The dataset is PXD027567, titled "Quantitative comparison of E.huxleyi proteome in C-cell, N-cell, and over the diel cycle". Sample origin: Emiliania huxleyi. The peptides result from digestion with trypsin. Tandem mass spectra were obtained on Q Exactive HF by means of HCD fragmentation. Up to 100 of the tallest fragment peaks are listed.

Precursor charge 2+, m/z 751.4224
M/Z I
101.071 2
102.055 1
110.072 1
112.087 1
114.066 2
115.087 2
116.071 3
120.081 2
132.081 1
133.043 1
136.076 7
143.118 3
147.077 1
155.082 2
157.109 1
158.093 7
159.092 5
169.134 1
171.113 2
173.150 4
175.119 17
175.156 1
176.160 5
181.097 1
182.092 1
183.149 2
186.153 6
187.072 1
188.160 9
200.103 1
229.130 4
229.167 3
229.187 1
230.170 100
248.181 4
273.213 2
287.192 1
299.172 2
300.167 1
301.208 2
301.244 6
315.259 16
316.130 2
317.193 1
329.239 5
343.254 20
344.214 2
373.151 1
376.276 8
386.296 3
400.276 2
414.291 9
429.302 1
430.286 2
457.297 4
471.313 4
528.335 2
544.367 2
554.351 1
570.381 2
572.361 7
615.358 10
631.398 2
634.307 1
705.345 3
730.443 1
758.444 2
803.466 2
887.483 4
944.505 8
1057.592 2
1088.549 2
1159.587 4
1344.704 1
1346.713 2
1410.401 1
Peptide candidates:
#1 (+229.16)-LAGTWEGIQAAR: 99%
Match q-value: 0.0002
Observed mass: 1500.830 Da
Order not fixed by the main ion series: none
Assigned peaks: immonium Q 101.071, immonium E 102.055, immonium R-NH3 112.087, y1-H2O 157.109, y1-NH3 158.093, immonium W 159.092, y1 175.119, y2-NH3 229.130, tag ion 230.170, GIQ internal 299.172, y3-NH3 300.167, a1 315.259, y3 317.193, b1 343.254, WEG internal 373.151, a2 386.296, b2 414.291, b3 471.313, a4 544.367, b4-H2O 554.351, b4 572.361, y6 615.358, a5 730.443, b5 758.444, b6 887.483, b7 944.505, b8 1057.592, y10 1088.549, y11 1159.587